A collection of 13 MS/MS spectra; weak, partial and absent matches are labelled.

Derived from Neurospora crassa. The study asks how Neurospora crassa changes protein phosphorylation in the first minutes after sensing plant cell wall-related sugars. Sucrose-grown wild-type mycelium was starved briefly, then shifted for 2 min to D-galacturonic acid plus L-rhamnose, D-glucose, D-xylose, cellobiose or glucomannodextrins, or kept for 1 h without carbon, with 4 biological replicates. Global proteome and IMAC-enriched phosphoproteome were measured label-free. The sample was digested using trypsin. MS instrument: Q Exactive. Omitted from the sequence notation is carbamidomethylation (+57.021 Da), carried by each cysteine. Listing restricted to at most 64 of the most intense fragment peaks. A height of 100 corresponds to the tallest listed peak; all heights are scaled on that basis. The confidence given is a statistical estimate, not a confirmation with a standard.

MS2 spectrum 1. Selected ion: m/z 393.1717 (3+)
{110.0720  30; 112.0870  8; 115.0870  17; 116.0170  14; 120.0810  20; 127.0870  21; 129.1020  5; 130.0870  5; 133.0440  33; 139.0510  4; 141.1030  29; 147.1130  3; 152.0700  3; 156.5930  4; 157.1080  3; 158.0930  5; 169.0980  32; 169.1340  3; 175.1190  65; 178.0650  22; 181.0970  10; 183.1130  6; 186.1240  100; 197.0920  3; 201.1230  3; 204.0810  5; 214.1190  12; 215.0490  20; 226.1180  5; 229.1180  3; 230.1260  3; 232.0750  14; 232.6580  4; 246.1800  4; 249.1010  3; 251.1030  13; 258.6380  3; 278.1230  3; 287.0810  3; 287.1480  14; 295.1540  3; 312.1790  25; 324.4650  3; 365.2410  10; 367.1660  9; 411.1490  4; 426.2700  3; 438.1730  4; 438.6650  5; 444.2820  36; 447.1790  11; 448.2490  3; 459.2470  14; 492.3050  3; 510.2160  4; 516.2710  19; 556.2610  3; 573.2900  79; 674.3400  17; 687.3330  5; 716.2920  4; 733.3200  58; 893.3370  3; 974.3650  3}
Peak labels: imm H 110.07, imm R-NH3 112.09, imm F 120.08, imm C(cam) 133.04, y2++ 156.59, y1-H2O 157.11, y1-NH3 158.09, y1 175.12, a2 186.12, b2-NH3 197.09, int. AC-CO 204.08, b2 214.12, y3++ 230.13, int. AC 232.08, y4++ 258.64, y5++ 287.15, y2-NH3 295.15, y2 312.18, y6++ 367.17, y7-NH3++ 438.67, y7++ 447.18, y3 459.25, y4 516.27, y5-NH3 556.26, y5 573.29, y6-NH3 716.29, y6 733.32
ID: NVACCGGFHR, secure, 99%
Precursor error: +1.3 ppm | Species: Neurospora crassa | Observed mass: 1176.493 Da

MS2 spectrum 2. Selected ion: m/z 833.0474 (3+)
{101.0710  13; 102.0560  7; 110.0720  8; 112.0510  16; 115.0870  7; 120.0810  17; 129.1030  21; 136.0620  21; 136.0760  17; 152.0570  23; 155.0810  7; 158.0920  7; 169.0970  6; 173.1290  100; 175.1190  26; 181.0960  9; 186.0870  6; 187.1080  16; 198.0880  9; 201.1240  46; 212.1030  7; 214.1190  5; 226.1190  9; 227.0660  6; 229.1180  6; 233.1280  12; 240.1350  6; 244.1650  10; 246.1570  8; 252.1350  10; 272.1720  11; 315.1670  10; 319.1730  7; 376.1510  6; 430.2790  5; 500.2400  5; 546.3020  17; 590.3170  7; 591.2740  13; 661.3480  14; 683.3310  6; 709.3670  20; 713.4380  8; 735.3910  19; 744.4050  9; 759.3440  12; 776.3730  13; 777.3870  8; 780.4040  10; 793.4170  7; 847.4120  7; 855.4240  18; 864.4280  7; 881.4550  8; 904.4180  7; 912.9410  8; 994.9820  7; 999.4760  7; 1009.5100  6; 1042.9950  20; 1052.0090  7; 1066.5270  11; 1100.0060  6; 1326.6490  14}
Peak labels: imm Y 136.08, y1-NH3 158.09, a2 173.13, y1 175.12, int. GGA 186.09, b2 201.12, int. NP 212.10, int. VN 214.12, b3 315.17, y3 319.17, int. PYD 376.15, y6 546.30, y7 709.37, y8 780.40, y18-H3PO4++ 855.42, y9-NH3 864.43, y9 881.46, y18++ 904.42, y19-H3PO4++ 912.94, y11 1009.51, y21-H3PO4++ 1043.00, y12 1066.53, y22-H3PO4++ 1100.01, y14 1326.65
ID: TVNPYDGSRT[Phospho]PYGGATAYGGIGSR, uncertain, 55%; or TVNPYDGS[Phospho]RTPYGGATAYGGIGSR, outside chance, 35%
These differ only in where the modification sits.
Species: Neurospora crassa | Observed mass: 2496.120 Da

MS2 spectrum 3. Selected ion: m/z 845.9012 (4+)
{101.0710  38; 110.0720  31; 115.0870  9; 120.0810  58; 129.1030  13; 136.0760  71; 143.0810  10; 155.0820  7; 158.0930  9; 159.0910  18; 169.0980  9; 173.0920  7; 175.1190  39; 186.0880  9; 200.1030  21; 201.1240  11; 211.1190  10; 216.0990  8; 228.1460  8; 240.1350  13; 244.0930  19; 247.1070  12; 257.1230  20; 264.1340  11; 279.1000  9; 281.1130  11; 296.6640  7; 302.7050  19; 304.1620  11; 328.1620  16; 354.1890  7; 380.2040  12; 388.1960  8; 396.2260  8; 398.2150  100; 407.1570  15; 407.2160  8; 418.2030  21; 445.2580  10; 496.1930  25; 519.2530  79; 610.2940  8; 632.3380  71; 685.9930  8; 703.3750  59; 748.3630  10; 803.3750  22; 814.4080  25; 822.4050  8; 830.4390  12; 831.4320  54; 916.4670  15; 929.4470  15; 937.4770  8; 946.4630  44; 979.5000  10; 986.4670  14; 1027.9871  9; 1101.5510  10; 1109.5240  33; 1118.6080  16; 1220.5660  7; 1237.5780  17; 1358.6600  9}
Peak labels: imm Q 101.07, imm H 110.07, imm F 120.08, imm Y 136.08, int. TA-H2O 155.08, y1-NH3 158.09, imm W 159.09, int. TA 173.09, y1 175.12, int. AN 186.09, int. AQ 200.10, b2-NH3 211.12, int. TN 216.10, b2 228.15, int. DQ 244.09, int. YD 279.10, b6-H3PO4++ 296.66, y2 304.16, b4-H3PO4 398.22, int. QYD 407.16, y7-H2O++ 407.22, y3 418.20, b4 496.19, y4 519.25, y10-H2O++ 610.29, y5 632.34, y6 703.38, b13++ 748.36, b7 803.38, y7-NH3 814.41, y7 831.43, b8 916.47, b16++ 929.45, b17-H3PO4++ 937.48, y8 946.46, b17++ 986.47, b18-H2O++ 1027.99, b10 1101.55, y9 1109.52, y10-NH3 1220.57, y10 1237.58, b12 1358.66
ID: ARTS[Phospho]PPLLANWAHFTNNTAQYDQAITNER, probable, 85%; or ART[Phospho]SPPLLANWAHFTNNTAQYDQAITNER, outside chance, 15%
These differ only in where the modification sits.
Precursor error: +0.6 ppm | Species: Neurospora crassa | Observed mass: 3379.576 Da

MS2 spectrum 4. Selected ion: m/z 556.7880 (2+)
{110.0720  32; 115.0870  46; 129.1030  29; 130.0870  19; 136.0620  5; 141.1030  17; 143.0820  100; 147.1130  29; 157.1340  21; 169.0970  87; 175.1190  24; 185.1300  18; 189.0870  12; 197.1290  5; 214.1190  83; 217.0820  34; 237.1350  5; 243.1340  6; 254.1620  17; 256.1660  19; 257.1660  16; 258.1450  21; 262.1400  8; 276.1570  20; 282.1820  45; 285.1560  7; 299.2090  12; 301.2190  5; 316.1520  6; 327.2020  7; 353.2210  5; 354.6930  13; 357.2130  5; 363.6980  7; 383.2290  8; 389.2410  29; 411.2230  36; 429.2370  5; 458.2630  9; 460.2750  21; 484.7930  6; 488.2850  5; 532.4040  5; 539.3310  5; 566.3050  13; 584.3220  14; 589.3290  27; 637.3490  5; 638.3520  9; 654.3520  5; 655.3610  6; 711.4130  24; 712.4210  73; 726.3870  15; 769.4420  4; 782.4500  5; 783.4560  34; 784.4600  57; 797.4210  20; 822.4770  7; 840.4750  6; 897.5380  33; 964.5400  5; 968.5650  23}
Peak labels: imm H 110.07, y1 175.12, a2 189.09, b2 217.08, b3 316.15, y6-H2O++ 354.69, y6++ 363.70, y4 488.29, y5 589.33, y6 726.39, y7 797.42
ID: SEVAHTLAER, secure, 99%
Precursor error: -0.7 ppm | Species: Neurospora crassa | Observed mass: 1111.561 Da

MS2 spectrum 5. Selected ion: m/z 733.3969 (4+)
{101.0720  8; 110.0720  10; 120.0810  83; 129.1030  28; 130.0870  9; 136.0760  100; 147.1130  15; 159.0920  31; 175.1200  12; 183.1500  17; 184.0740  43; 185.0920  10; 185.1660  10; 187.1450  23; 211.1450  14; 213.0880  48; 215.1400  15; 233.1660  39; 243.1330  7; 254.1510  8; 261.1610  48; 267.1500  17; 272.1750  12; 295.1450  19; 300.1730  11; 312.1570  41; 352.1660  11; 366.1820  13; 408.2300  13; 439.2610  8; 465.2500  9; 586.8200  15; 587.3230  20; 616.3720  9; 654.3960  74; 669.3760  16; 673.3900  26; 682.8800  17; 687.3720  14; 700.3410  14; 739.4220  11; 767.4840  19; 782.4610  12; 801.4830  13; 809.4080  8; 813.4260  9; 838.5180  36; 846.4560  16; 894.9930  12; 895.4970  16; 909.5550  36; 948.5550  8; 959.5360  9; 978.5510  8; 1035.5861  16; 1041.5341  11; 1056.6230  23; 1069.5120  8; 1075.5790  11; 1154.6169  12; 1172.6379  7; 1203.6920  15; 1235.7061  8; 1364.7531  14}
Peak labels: imm Q 101.07, imm H 110.07, y1-H2O 129.10, y1-NH3 130.09, imm Y 136.08, y1 147.11, imm W 159.09, y12++ 682.88, y6 700.34, y7 813.43, y9 1041.53, b11 1069.51, y10 1154.62, y12 1364.75
ID: GGLTTYHGPGQVVLWPILDLISSQHNK, probable, 90%
Precursor error: +4.6 ppm | Species: Neurospora crassa | Observed mass: 2929.558 Da

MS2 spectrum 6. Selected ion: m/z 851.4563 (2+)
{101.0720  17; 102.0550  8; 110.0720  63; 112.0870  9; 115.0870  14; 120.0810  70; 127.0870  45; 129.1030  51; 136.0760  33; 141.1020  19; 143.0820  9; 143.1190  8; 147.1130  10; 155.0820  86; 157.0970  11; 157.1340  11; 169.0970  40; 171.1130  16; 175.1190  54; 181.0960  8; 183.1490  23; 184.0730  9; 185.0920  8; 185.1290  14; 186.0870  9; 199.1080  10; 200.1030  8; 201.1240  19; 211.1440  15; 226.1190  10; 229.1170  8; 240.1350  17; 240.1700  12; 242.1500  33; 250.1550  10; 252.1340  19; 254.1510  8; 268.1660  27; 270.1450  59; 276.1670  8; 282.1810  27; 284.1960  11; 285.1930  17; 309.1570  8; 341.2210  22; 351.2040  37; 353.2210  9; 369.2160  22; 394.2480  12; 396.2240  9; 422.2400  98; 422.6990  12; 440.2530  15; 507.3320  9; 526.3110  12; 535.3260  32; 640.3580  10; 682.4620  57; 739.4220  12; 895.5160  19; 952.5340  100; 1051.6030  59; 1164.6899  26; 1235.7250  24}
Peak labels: imm H 110.07, imm R-NH3 112.09, y1 175.12, b3-H3PO4 270.15, y2 276.17, int. IVA 284.20, int. ALVG 341.22, b4-H3PO4 369.22, b5-H3PO4 440.25, y4 526.31, y5 640.36, y6 739.42, y8 895.52, y9 952.53, y10 1051.60, y11 1164.69, y12 1235.73
ID: S[Phospho]SIVALVGGVVNHLTR, favoured, 75%; or SS[Phospho]IVALVGGVVNHLTR, outside chance, 20%
These differ only in where the modification sits.
Species: Neurospora crassa | Observed mass: 1700.898 Da

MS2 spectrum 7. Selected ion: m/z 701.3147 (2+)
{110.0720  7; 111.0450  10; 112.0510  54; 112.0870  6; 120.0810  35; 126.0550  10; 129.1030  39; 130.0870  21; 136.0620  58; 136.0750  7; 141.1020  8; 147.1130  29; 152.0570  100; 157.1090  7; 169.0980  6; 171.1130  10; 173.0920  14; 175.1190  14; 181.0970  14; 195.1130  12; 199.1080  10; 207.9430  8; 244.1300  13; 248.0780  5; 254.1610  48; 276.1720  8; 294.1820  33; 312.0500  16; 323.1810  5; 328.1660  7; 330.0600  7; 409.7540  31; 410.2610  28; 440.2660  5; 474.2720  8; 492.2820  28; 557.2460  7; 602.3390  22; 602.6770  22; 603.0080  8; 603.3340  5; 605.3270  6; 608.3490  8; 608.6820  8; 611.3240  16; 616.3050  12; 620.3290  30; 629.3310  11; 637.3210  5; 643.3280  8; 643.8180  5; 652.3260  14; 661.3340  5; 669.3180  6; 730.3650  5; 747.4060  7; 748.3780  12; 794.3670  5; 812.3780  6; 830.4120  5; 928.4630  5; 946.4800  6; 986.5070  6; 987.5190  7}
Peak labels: imm R-NH3 112.09, imm F 120.08, y1-H2O 129.10, y1-NH3 130.09, y1 147.11, b2 254.16, y2-H2O 276.17, y2 294.18, b3-H3PO4 323.18, y4-H2O 474.27, y4 492.28, b5-H3PO4 557.25, p-H3PO4++ 652.33, p-CH4SO++ 669.32, y7 747.41, b8-H3PO4 812.38
ID: RPS[Phospho]SM[Oxidation]PGTPTFK, favoured, 75%; or RPSS[Phospho]M[Oxidation]PGTPTFK, outside chance, 20%
These differ only in where the modification sits.
Species: Neurospora crassa | Observed mass: 1400.615 Da

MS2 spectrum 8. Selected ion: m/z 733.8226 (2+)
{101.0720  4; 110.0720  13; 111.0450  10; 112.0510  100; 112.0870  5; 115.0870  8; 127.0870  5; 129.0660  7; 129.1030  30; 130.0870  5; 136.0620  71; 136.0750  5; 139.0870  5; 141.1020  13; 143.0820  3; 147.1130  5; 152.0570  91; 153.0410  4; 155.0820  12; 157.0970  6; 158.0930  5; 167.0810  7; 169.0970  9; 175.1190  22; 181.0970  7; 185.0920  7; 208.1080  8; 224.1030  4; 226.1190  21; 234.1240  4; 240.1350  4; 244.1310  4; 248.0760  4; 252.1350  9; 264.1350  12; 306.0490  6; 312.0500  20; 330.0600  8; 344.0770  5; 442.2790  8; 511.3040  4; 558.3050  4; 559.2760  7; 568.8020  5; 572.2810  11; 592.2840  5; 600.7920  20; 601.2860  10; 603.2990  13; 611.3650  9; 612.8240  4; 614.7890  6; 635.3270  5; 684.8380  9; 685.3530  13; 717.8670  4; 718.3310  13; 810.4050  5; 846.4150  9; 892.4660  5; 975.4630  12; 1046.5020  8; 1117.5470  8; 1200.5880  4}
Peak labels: imm Q 101.07, imm R-NH3 112.09, a2 141.10, y1-NH3 158.09, b2 169.10, y1 175.12, b3-H3PO4 252.14, y9++ 559.28, y10-H3PO4++ 600.79, y4 603.30, p-H3PO4++ 684.84, y5 718.33, y6 846.42, y7 975.46, y8 1046.50, y9 1117.55, y10-H3PO4 1200.59
ID: APT[Phospho]AAEKDNQWR, secure, 99%
Precursor error: -3.0 ppm | Species: Neurospora crassa | Observed mass: 1465.631 Da

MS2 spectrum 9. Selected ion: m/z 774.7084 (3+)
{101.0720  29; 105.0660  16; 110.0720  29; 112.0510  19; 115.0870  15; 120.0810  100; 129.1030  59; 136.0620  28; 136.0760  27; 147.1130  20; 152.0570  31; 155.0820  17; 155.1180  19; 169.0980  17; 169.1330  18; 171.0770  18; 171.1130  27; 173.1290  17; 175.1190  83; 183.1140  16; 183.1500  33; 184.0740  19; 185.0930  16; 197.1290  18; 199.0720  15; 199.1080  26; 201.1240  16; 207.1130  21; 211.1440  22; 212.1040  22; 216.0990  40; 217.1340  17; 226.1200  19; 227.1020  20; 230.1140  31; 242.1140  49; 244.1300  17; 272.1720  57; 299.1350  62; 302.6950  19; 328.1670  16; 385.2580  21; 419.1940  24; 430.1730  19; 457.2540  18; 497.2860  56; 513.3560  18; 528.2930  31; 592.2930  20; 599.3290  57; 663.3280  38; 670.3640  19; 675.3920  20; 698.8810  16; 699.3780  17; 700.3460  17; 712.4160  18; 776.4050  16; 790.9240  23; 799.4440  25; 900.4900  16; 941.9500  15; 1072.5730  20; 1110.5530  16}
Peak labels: imm Q 101.07, y1 175.12, b2-NH3 199.07, b2 216.10, b3-H2O 299.14, y3 385.26, b4-H2O 430.17, y4 513.36, y12++ 670.36, y13++ 698.88, y13++ isotope 699.38, y15++ 790.92, y9 1072.57
ID: SQTMLT[Phospho]PSGPGLDDLSEKPLR, uncertain, 60%; or SQT[Phospho]MLTPSGPGLDDLSEKPLR, outside chance, 30%
These differ only in where the modification sits.
Species: Neurospora crassa | Observed mass: 2321.103 Da

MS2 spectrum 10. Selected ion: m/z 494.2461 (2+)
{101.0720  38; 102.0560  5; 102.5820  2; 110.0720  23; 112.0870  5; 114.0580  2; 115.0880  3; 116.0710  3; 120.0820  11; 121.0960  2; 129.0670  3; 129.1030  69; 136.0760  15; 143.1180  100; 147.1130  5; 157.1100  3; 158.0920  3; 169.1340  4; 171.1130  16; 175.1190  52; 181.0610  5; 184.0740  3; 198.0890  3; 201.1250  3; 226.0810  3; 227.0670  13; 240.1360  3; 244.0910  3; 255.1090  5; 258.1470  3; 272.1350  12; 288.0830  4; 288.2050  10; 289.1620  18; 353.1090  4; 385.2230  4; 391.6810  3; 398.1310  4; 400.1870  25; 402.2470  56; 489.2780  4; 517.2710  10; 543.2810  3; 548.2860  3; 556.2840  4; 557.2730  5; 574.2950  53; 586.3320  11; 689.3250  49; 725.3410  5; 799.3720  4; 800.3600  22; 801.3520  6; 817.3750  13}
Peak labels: imm Q 101.07, imm R-NH3 112.09, a2 143.12, y1-H2O 157.11, y1-NH3 158.09, b2 171.11, y1 175.12, int. QD 244.09, y2-NH3 272.14, int. DGD 288.08, y2 289.16, y3-NH3 385.22, y7-H2O++ 400.19, y3 402.25, y4 517.27, y5-H2O 556.28, y5-NH3 557.27, y5 574.30, y6 689.33, y7-H2O 799.37, y7-NH3 800.36, y7 817.38
ID: GLQDGDINR, secure, 99%
Precursor error: -0.5 ppm | Species: Neurospora crassa | Observed mass: 986.478 Da

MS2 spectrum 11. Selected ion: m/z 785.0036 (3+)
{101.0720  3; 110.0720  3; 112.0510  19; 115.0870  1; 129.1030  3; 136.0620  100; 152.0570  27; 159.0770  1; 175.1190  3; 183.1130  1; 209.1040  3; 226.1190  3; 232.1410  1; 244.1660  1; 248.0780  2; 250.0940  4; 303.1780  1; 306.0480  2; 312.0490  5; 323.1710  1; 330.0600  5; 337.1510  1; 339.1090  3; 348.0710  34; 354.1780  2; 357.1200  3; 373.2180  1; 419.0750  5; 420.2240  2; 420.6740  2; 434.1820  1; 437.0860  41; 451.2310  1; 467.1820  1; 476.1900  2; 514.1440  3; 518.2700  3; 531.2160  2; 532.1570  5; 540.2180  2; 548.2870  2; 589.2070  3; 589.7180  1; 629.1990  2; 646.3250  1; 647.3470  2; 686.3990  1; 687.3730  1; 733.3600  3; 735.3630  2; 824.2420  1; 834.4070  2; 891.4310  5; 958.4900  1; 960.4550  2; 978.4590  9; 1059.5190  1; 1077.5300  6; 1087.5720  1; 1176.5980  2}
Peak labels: imm Q 101.07, imm H 110.07, y1 175.12, b2 209.10, y2 232.14, y3 303.18, b9-H3PO4++ 476.19, y5 518.27, b5-H3PO4 532.16, b10-H3PO4++ 540.22, b10++ 589.21, y6 646.33, y7 733.36, b7 824.24, y8 834.41, y9 891.43, y10-H2O 960.46, y10 978.46, y11-H2O 1059.52, y11 1077.53, y12 1176.60
ID: HAS[Phospho]SS[Phospho]PPPQQVVSGTSQSQAGR, uncertain, 50%; or HASS[Phospho]S[Phospho]PPPQQVVSGTSQSQAGR, uncertain, 40%; or HAS[Phospho]S[Phospho]SPPPQQVVSGTSQSQAGR, outside chance, 10%
These differ only in where the modification sits.
Species: Neurospora crassa | Observed mass: 2351.989 Da

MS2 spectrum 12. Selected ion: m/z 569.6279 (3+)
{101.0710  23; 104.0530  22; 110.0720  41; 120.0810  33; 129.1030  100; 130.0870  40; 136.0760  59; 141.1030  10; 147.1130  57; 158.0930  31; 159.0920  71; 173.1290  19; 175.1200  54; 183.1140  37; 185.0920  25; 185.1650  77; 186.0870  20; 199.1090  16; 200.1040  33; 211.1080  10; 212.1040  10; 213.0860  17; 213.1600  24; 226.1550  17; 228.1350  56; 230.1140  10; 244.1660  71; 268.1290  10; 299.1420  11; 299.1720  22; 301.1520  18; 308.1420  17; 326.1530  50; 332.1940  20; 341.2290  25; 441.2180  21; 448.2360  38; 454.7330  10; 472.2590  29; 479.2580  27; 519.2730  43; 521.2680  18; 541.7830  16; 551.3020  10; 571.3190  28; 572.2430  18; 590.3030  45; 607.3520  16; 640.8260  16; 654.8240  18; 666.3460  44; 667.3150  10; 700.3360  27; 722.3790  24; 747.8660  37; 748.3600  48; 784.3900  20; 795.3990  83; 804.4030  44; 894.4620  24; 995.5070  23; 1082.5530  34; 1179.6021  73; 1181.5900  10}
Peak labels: imm Q 101.07, imm F 120.08, y1-H2O 129.10, y1-NH3 130.09, y1 147.11, b2-NH3 211.11, b2 228.14, b3 299.17, int. AQT 301.15, y9++ 541.78, y10++ 590.30, y11++ 640.83, y6 795.40, y7 894.46, y8 995.51, y9 1082.55, y10 1179.60
ID: INAQTPSTVSERFEK, secure, 99%
Precursor error: -1.0 ppm | Species: Neurospora crassa | Observed mass: 1705.862 Da

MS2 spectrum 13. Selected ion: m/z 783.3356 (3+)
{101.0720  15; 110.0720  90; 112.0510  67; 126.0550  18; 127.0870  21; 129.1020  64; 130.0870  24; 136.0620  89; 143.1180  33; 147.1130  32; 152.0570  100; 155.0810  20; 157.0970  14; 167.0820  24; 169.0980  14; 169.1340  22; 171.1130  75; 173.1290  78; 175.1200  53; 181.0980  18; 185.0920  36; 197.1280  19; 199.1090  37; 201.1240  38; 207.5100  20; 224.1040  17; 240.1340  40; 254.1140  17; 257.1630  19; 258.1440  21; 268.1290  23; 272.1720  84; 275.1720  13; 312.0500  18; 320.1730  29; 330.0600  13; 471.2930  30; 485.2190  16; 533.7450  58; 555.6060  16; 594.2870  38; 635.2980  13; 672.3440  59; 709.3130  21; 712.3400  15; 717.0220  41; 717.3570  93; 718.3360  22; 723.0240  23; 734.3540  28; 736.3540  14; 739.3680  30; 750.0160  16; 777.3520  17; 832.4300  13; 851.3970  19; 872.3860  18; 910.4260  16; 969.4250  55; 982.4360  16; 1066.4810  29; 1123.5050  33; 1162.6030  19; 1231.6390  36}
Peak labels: imm Q 101.07, imm H 110.07, y1-H2O 129.10, y1-NH3 130.09, y1 147.11, b3-H3PO4 320.17, b11-H3PO4++ 533.75, y6 736.35, y7 851.40, y8 982.44, b11-H3PO4 1066.48
ID: S[Phospho]LHSNSQAGTTTTMDEMSNKK, outside chance, 20%; or SLHSNSQAGTT[Phospho]TTMDEMSNKK, outside chance, 15%; or SLHSNSQAGT[Phospho]TTTMDEMSNKK, outside chance, 15%; or SLHSNSQAGTTTT[Phospho]MDEMSNKK, outside chance, 10%
These differ only in where the modification sits.
Observed mass: 2346.985 Da